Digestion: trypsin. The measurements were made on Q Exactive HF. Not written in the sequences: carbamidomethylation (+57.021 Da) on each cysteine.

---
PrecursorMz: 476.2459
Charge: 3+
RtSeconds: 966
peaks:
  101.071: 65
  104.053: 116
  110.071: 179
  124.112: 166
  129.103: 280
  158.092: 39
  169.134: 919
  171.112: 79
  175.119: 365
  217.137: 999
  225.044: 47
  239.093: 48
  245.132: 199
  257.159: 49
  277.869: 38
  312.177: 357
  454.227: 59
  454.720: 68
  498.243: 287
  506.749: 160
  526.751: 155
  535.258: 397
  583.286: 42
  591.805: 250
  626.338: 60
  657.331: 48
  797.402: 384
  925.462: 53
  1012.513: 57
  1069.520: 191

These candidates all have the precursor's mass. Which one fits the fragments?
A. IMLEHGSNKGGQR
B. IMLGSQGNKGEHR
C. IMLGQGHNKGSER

Best fit: B

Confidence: confident
Explained peaks: 175.119 (y1); 312.177 (y2); 498.243 (y4); 626.338 (y5); 797.402 (y7); 925.462 (y8); 506.749 (y9^2); 1069.520 (y10); 535.258 (y10^2); 591.805 (y11^2); 657.331 (y12^2); 245.132 (b2); 158.092 (y1-NH3); 454.227 (y8-H2O^2); 454.720 (y8-NH3^2); 526.751 (y10-NH3^2); 583.286 (y11-NH3^2); 217.137 (a2); 171.112 (int(LG)); 101.071 (imm(Q)); 104.053 (imm(M)); 110.071 (imm(H))